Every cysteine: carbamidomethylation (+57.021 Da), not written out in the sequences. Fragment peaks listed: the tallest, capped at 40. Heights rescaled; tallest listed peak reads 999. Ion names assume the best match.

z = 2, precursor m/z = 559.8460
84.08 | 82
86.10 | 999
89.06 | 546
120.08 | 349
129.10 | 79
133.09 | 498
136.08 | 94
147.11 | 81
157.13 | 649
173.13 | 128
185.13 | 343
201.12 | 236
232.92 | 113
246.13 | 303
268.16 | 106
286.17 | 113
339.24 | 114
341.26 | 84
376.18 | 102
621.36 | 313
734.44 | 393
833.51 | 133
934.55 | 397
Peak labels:
| m/z | ion |
|---|---|
| 147.11 | y1 |
| 621.36 | y5 |
| 734.44 | y6 |
| 833.51 | y7 |
| 934.55 | y8 |
| 185.13 | b2 |
| 286.17 | b3 |
| 129.10 | y1-H2O |
| 268.16 | b3-H2O |
| 157.13 | a2 |
| 173.13 | int TV-CO |
| 201.12 | int TV |
| 376.18 | int LFD |
| 84.08 | K-NH3 immonium |
| 86.10 | L/I immonium |
| 120.08 | F immonium |
First choice: ALTVLFDIVK
ID confidence: firm, 99%
Not ruled out: nothing close
Modified residues: none | Theoretical neutral mass: 1117.6747 Da | Mass error: +2.5 ppm | Backbone bonds with an ion: 5 of 9 | From protein: SEC7 domain-containing protein (NEZAVI_LOCUS7527, A0A9P0H985) | Residues: 1251-1260 | Protein's organism: Nezara viridula | Observed mass: 1117.677 Da | Residues the ladder does not order: A1-L2, F6-V9

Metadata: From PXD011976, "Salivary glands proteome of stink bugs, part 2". The biological material was derived from Nezara viridula. Sample details: material: salivary glands; sex and stage: mature female; extract: soluble protein extract, trypsin digest. Digestion: trypsin. Instrument used: Q Exactive Plus.